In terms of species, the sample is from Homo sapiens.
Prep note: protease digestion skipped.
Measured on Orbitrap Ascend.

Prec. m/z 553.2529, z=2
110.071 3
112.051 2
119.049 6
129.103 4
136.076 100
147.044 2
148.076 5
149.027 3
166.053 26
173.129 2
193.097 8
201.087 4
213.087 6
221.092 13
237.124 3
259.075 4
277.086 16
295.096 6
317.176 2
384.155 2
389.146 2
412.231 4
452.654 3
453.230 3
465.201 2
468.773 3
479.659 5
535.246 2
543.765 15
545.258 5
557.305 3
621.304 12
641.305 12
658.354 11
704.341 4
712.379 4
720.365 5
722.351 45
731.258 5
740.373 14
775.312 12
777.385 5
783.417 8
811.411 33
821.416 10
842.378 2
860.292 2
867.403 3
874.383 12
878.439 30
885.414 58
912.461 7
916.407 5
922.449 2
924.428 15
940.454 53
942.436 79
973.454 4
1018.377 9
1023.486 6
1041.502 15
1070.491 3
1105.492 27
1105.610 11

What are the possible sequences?
- YGYTRVAEM(ox): near certain

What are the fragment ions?
imm. Y 136.076
y1 166.053
a2 193.097
AE internal 201.087
b2 221.092
y2-18 277.086
y2 295.096
b3 384.155
y4 465.201
y5-64 557.305
y5 621.304
b5 641.305
y6-64 658.354
y6-18 704.341
a6 712.379
y6 722.351
b6 740.373
a7 783.417
b7 811.411
y7-64 821.416
y7-18 867.403
y8-64 878.439
y7 885.414
a8 912.461
b8-18 922.449
y8-18 924.428
b8 940.454
y8 942.436
precursor 1105.492

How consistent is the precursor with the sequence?
The m/z calculates to 553.2528, so the error is +0.2 ppm.

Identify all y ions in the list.
y1, y2, y4, y5, y6, y7 and y8.

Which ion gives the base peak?
m/z 136.076 is assigned as imm. Y, that is, the immonium ion of tyrosine.